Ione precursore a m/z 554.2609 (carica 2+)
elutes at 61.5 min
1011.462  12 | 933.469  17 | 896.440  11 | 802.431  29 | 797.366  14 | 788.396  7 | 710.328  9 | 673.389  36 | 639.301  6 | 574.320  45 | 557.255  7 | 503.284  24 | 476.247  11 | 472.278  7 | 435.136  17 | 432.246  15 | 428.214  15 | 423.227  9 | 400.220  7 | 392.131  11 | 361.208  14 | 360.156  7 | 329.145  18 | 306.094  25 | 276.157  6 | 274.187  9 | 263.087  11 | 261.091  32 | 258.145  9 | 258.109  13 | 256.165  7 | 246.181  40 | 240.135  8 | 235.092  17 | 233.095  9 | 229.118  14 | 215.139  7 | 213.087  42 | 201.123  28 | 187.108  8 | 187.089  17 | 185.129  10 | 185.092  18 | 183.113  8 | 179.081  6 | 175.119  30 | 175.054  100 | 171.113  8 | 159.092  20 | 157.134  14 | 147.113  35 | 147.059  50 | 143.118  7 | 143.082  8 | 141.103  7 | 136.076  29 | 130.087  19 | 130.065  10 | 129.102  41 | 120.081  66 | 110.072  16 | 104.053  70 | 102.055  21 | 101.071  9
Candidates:
* [Carbamyl]-MMEVAAADVK - 99%
Mods: carbamylation on the N-terminus
Molecular formula: C45H78N12O16S2
Monoisotopic mass: 1106.5100 Da
Protein match: Cytosolic non-specific dipeptidase (CNDP2, Q96KP4)
Position in protein: 44-53
Residues whose order the peaks leave open: none
Marked peaks: 102.055 is immonium E, 104.053 is immonium M, 129.102 is y1-H2O, 130.087 is y1-NH3, 143.082 is internal AA, 143.118 is internal VA-CO, 147.059 is a1, 147.113 is y1, 171.113 is internal VA, 175.054 is b1, 201.123 is internal EV-CO, 229.118 is internal EV, 233.095 is internal ME-CO, 246.181 is y2, 258.109 is internal AAD, 261.091 is internal ME, 306.094 is b2, 329.145 is internal AAAD, 360.156 is internal MEV, 361.208 is y3, 432.246 is y4, 435.136 is b3, 503.284 is y5, 574.320 is y6, 673.389 is y7, 802.431 is y8, 933.469 is y9

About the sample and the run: Material from Homo sapiens was analysed. Sample details: material: liver tissue; method: LC-MS/MS, Q Exactive HF. Proteolytic enzyme: trypsin. The spectra were recorded with HCD fragmentation.